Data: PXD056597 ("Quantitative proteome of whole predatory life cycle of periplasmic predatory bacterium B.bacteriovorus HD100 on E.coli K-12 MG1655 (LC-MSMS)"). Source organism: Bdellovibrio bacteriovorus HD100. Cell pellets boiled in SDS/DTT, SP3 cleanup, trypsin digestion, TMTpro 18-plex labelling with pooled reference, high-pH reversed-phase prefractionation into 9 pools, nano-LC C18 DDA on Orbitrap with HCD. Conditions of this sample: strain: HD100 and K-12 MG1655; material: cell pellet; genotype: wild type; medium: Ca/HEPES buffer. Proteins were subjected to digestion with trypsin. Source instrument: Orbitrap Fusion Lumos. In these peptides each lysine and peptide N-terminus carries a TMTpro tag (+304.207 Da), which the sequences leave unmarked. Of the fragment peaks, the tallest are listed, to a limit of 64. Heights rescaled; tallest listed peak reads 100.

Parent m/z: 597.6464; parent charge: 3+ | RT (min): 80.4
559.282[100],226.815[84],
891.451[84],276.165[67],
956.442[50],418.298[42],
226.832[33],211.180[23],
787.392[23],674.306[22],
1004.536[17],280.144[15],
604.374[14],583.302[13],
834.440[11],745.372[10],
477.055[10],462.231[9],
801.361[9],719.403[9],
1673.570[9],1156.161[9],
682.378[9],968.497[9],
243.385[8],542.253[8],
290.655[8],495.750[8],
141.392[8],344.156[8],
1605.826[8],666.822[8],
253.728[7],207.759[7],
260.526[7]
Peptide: LWDDGIIDPADTR, 0.65 / IWDDGIIDPADTR, 0.35
I/L variants: identical fragment masses.
Observed mass: 1789.917 Da
Ion assignments for the first candidate:
559.282[100] <y5>,226.815[84] <n/a>,
891.451[84] <b5>,276.165[67] <y2>,
956.442[50] <n/a>,418.298[42] <b1>,
226.832[33] <n/a>,211.180[23] <n/a>,
787.392[23] <y7>,674.306[22] <y6>,
1004.536[17] <b6>,280.144[15] <y5++>,
604.374[14] <b2>,583.302[13] <n/a>,
834.440[11] <b4>,745.372[10] <n/a>,
477.055[10] <n/a>,462.231[9] <y4>,
801.361[9] <n/a>,719.403[9] <b3>,
1673.570[9] <n/a>,1156.161[9] <n/a>,
682.378[9] <n/a>,968.497[9] <n/a>,
243.385[8] <n/a>,542.253[8] <y5-NH3>,
290.655[8] <n/a>,495.750[8] <n/a>,
141.392[8] <n/a>,344.156[8] <n/a>,
1605.826[8] <n/a>,666.822[8] <n/a>,
253.728[7] <n/a>,207.759[7] <n/a>,
260.526[7] <n/a>